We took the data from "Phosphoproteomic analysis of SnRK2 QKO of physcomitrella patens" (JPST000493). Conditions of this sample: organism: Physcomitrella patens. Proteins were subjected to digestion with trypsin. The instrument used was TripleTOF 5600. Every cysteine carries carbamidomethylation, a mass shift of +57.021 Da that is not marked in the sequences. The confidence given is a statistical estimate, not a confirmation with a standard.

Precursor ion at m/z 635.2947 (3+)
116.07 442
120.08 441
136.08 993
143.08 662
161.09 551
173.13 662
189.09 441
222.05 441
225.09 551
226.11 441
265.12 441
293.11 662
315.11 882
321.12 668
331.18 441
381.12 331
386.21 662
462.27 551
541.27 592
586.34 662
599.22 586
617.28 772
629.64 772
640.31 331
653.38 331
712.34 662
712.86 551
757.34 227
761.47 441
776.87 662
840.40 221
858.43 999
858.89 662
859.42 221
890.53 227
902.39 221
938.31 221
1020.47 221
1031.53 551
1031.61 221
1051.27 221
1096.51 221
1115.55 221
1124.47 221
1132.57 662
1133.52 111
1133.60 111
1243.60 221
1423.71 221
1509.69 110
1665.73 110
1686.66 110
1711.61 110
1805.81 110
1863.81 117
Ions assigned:
541.27: y4
1031.53: y8
1132.57: y9
1423.71: y11
712.34: y11++
776.87: y12++
189.09: b2
386.21: y3-H2O
1115.55: y9-NH3
1243.60: y10-NH3
161.09: a2
120.08: Imm-F
Peptide candidates:
#1 STYEYQTTEFLHEQK (90%)
Calculated mass: 1902.8636 Da
Share of listed intensity explained: 25%
Cleavages seen: 6 of 14
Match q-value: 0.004
Observed mass: 1902.862 Da